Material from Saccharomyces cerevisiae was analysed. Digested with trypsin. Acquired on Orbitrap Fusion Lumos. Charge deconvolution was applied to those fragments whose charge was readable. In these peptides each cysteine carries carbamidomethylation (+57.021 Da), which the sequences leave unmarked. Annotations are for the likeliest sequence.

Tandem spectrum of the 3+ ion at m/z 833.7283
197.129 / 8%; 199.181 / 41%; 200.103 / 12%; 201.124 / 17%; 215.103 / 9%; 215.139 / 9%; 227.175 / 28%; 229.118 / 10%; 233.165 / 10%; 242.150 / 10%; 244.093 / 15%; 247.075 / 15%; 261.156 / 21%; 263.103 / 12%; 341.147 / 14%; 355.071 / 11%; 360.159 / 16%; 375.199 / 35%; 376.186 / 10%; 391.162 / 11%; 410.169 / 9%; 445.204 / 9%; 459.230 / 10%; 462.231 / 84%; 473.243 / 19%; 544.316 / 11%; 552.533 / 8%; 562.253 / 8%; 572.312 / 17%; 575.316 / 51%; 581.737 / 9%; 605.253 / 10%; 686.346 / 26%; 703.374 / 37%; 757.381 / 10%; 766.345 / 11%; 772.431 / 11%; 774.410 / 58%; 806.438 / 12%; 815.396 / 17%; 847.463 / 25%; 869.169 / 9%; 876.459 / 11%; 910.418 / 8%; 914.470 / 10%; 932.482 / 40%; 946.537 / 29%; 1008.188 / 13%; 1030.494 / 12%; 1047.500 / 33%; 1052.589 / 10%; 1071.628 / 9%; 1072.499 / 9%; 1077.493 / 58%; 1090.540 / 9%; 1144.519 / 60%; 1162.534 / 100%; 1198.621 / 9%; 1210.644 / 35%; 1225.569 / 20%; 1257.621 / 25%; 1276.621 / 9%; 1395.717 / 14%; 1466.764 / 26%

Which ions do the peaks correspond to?
261.16 (y2), 375.20 (y3), 462.23 (y4), 575.32 (y5), 703.37 (y6), 774.41 (y7), 932.48 (y9), 1047.50 (y10), 1162.53 (y11), 227.18 (b2), 473.24 (b4), 572.31 (b5), 815.40 (b7), 1077.49 (b9), 445.20 (y4-NH3), 686.35 (y6-NH3), 757.38 (y7-NH3), 914.47 (y9-H2O), 1144.52 (y11-H2O), 199.18 (a2), 544.32 (a5), 200.10 (AQ internal), 201.12 (LS internal), 215.10 (DV internal), 229.12 (LD internal), 242.15 (QL internal), 244.09 (DQ internal), 247.08 (MD internal), 263.10 (FD internal), 360.16 (LMD internal), 376.19 (DFL internal), 391.16 (DQF internal), 410.17 (FDF internal), 459.23 (LMDV internal)

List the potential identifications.
LLMDVDQFDFLDDGTAQLSNNK
Certainty: 99%

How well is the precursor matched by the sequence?
The computed m/z is 833.7284; the error is therefore -0.2 ppm.

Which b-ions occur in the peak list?
b2, b4, b5, b7 and b9.